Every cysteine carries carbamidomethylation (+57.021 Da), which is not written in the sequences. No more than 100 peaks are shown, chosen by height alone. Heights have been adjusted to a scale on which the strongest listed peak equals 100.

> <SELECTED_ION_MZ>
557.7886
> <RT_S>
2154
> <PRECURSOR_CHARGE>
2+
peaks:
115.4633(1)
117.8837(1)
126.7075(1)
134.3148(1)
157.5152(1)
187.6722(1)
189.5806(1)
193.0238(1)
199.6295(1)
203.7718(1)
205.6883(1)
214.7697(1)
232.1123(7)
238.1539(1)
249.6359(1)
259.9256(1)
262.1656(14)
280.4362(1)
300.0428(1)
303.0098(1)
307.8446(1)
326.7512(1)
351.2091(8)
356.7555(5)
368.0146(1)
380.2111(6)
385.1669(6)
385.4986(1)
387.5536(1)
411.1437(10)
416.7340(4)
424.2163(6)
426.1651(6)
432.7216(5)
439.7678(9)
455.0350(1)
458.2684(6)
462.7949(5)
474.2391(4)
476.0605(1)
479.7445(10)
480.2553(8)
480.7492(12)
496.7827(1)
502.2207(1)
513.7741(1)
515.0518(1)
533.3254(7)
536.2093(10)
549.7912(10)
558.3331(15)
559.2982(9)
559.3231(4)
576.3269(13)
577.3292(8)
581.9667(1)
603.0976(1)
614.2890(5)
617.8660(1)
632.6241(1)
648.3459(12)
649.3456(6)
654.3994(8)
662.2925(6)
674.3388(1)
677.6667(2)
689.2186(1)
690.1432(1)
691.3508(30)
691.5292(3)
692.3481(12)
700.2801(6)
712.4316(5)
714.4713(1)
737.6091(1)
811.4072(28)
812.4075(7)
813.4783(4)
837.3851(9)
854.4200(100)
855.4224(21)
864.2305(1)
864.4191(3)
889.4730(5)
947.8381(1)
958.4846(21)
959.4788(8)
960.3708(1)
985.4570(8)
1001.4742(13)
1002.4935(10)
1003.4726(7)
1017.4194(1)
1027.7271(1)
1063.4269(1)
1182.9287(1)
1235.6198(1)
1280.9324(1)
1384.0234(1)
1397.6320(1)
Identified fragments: y4 at 576.3269; y5 at 691.3508; y6 at 854.4200; y7 at 1001.4742; b3 at 424.2163; y5-NH3 at 674.3388; y6-NH3 at 837.3851; FYD internal at 426.1651; y4 M+1 at 577.3292; y5 M+1 at 692.3481; y6 M+1 at 855.4224
Proposed peptide: IFYDMK[+43.0058]VR
How sure: 90%
Molecular formula: C51H79N13O13S
Calculated monoisotopic mass: 1113.5641 Da
Mass error: -1.3 ppm
Explained intensity: 36%
Backbone bonds with an ion: 4 of 7
Observed mass: 1113.563 Da
Residues the ladder does not order: M5-R8

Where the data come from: Protease used: trypsin. The instrument was maXis.